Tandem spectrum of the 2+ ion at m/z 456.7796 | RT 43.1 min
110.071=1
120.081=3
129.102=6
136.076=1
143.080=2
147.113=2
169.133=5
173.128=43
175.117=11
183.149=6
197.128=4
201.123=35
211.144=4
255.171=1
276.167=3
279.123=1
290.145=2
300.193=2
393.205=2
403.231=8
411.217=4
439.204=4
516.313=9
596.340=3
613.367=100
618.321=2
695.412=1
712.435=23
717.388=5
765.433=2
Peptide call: SIVPLLDR
Confidence: 0.99
PTMs: none | Theoretical neutral mass: 911.5440 Da | Mass error: +0.7 ppm | Intensity explained: 87% | Backbone bonds with an ion: 6 of 7 | Residues the ladder does not order: S1-I2
Peak identities:
110.071=1 none
120.081=3 none
129.102=6 none
136.076=1 none
143.080=2 none
147.113=2 none
169.133=5 internal VP-CO
173.128=43 a2
175.117=11 y1
183.149=6 internal PL-CO
197.128=4 internal VP
201.123=35 b2
211.144=4 internal PL
255.171=1 none
276.167=3 none
279.123=1 none
290.145=2 y2
300.193=2 b3
393.205=2 none
403.231=8 y3
411.217=4 none
439.204=4 none
516.313=9 y4
596.340=3 y5-NH3
613.367=100 y5
618.321=2 none
695.412=1 y6-NH3
712.435=23 y6
717.388=5 none
765.433=2 none

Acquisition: Digestion enzyme: trypsin.